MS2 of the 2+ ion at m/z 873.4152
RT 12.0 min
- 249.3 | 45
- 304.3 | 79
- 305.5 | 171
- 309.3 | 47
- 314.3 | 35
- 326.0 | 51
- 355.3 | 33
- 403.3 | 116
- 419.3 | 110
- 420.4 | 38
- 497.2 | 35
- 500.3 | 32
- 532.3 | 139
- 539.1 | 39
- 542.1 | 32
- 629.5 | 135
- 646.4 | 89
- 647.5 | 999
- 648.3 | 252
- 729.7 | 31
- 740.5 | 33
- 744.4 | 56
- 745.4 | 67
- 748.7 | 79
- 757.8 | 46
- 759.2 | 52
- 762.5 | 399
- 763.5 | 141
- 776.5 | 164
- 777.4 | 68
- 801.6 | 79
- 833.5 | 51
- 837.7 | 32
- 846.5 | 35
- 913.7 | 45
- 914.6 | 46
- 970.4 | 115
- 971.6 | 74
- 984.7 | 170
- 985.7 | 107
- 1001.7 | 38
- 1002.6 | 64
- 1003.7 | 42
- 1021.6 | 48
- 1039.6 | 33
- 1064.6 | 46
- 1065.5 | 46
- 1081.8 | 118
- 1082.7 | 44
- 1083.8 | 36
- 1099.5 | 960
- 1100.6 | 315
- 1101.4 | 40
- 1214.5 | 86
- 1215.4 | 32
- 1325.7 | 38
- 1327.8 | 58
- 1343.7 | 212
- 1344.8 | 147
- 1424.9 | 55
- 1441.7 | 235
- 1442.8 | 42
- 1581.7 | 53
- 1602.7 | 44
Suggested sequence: unassigned
Precursor neutral mass: 1744.816 Da

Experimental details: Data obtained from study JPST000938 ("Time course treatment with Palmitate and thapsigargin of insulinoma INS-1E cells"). Sample species: Rattus rattus. The sample: material: INS-1E insulinoma cells; strain: INS-1E. Proteolysis: trypsin. The fragmentation method was CID, and the measurements were made on LTQ Orbitrap Velos. Fragments were measured at unit resolution, so match them within 0.5 m/z.